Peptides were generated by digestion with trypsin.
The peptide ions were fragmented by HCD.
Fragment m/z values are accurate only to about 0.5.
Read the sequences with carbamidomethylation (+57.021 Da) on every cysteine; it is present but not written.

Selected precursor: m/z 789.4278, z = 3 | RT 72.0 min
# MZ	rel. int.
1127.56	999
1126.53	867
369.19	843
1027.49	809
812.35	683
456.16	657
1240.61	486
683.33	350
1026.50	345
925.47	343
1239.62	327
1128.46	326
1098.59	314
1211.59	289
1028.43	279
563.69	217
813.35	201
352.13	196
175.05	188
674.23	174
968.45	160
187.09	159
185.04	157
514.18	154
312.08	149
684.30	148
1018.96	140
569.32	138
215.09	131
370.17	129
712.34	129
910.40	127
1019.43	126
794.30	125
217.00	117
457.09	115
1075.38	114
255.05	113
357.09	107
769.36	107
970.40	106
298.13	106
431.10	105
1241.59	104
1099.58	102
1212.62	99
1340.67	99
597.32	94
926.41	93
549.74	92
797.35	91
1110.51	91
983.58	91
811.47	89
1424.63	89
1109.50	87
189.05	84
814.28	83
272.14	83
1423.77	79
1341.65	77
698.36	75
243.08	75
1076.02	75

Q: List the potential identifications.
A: DTLTSRPAQGVITTLENISPPR
Posterior probability: 99%

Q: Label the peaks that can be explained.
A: 175.05 (y1); 185.04 (y3(2+)); 189.05 (a2); 217.00 (b2); 255.05 (y2-NH3); 272.14 (y2); 312.08 (b3-H2O); 352.13 (y3-NH3); 369.19 (y3); 370.17 (y3 isotope); 431.10 (b4); 456.16 (y4); 457.09 (y4 isotope); 514.18 (b10(2+)); 563.69 (b11(2+)); 569.32 (y5); 674.23 (b6); 683.33 (y6); 684.30 (y6 isotope); 712.34 (b14-H2O(2+)); 769.36 (b15-NH3(2+) or b15-H2O(2+)); 794.30 (y7-H2O); 812.35 (y7); 813.35 (y7 isotope); 925.47 (y8); 926.41 (y8 isotope); 968.45 (y18(2+)); 970.40 (b9); 1018.96 (y19(2+)); 1026.50 (y9); 1027.49 (b10); 1028.43 (b10 isotope); 1076.02 (y20(2+)); 1109.50 (y10-H2O or b11-NH3); 1110.51 (y10-NH3); 1126.53 (b11 or y21(2+)); 1127.56 (y10); 1128.46 (y10 isotope); 1239.62 (b12); 1240.61 (y11); 1241.59 (y11 isotope); 1340.67 (b13); 1341.65 (b13 isotope); 1423.77 (b14-H2O)